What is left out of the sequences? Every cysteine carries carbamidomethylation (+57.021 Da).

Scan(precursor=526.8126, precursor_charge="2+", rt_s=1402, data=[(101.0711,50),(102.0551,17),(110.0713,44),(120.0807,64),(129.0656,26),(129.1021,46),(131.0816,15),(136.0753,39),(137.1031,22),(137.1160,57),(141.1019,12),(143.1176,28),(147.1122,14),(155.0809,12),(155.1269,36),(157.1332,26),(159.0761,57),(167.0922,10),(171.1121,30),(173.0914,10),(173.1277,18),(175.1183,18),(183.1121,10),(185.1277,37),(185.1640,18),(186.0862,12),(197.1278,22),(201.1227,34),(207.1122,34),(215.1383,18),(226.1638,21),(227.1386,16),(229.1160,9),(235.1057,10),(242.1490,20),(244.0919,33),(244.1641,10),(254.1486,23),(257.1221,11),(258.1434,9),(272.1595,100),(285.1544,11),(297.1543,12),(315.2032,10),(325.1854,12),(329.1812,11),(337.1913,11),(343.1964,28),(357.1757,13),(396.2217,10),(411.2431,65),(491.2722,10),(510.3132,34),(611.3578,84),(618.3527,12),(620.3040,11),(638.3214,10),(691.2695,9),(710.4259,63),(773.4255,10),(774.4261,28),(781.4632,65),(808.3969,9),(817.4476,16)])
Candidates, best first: {"TGLAVTVGQAK(+8)": "99%"}
Modified residues: a heavy SILAC label on K11
Formula: C39[13C]6H81N11[15N]2O15
Calculated monoisotopic mass: 1051.6117 Da
Precursor error: -1.0 ppm
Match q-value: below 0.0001
Source protein: Treacle protein (TCOF1, Q13428)
Peak labels:
272.1595 → b3
611.3578 → y6
411.2431 → y4
781.4632 → y8
710.4259 → y7
137.1160 → y1-H2O
159.0761 → b2
101.0711 → imm. Q
155.1269 → y1
510.3132 → y5
343.1964 → b4
254.1486 → b3-H2O
226.1638 → y2
242.1490 → int. GLA
131.0816 → a2
325.1854 → b4-H2O
337.1913 → y3-NH3
285.1544 → int. VGQ
257.1221 → int. GQA
244.1641 → a3
315.2032 → a4
258.1434 → int. TVG

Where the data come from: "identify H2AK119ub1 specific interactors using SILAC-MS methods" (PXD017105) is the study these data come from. Sample origin: Homo sapiens. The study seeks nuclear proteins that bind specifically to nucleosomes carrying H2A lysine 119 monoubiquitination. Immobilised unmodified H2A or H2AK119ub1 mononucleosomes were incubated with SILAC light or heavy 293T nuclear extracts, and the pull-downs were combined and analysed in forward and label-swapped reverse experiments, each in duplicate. Conditions of this sample: strain: HEK293T; material: nuclear extract pull-down; extract: mononucleosome pull-down, in-gel digest; bait: H2AK119ub1 mononucleosome and unmodified H2A mononucleosome mixed. The protease used was trypsin. Acquisition details: instrument Q Exactive, fragmentation HCD.